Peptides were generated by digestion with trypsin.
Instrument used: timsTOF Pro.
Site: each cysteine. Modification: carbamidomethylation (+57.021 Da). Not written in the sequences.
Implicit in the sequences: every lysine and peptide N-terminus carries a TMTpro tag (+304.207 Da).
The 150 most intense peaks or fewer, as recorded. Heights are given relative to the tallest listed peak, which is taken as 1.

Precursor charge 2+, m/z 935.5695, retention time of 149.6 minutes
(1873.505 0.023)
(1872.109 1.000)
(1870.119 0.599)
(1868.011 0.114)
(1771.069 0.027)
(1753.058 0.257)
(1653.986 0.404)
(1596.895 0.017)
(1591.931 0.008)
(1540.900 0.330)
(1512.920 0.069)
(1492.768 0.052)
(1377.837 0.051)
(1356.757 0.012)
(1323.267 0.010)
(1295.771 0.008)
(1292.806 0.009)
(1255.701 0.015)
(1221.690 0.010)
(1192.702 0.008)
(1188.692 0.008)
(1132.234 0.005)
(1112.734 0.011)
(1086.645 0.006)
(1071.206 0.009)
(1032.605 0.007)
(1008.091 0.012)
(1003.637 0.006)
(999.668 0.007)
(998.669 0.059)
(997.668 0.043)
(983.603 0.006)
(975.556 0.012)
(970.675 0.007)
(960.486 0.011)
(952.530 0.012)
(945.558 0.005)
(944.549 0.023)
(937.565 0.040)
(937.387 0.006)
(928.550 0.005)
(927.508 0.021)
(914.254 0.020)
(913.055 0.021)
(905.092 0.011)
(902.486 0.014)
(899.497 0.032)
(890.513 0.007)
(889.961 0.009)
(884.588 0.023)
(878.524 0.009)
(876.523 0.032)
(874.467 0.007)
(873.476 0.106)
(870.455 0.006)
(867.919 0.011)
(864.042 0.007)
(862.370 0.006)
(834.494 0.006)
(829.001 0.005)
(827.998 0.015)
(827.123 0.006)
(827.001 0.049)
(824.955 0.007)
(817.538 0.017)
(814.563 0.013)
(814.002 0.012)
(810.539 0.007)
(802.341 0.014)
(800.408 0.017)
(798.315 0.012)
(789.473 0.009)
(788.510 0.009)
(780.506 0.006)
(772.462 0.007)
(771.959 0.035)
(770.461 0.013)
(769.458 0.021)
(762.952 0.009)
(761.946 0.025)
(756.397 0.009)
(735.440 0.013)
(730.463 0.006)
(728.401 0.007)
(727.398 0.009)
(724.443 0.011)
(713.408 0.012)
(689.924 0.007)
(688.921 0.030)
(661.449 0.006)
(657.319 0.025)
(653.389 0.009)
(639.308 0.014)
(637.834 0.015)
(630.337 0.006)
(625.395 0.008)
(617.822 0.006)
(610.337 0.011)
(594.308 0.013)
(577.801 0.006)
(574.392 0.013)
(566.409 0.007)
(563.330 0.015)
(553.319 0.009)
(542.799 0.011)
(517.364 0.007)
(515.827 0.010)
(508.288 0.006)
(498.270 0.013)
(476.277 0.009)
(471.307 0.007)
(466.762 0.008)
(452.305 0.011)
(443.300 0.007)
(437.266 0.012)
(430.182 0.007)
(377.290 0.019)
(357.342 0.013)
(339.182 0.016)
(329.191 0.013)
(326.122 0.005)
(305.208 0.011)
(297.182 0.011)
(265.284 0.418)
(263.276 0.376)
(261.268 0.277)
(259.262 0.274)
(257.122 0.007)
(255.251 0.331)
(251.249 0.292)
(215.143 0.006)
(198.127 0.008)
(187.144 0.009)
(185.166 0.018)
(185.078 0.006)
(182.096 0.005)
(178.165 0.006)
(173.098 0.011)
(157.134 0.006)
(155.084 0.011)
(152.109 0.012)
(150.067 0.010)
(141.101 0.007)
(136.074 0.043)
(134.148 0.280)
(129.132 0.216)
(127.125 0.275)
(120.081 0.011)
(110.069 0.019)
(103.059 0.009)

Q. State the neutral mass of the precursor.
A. The neutral mass is 1869.124 Da, from (m/z − 1.00728) × 2.

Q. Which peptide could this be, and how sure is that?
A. FKLPPGEYIVV [0.98]

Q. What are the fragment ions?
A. 873.476 y8+, 884.588 b2+, 997.668 b3+, 1377.837 b7+, 1540.900 b8+, 1653.986 b9+, 1753.058 b10+, 761.946 b8-H2O++, 120.081 imm(F), 136.074 imm(Y), 127.125 reporter ion, 129.132 reporter ion, 134.148 reporter ion

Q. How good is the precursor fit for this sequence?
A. The deviation from the calculated m/z of 935.5703 is -0.9 ppm.

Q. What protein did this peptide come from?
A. Calpain-2 catalytic subunit (Capn2, A0A8C2N0P3), residues 473 to 483 (other genes whose proteins hold it: 2).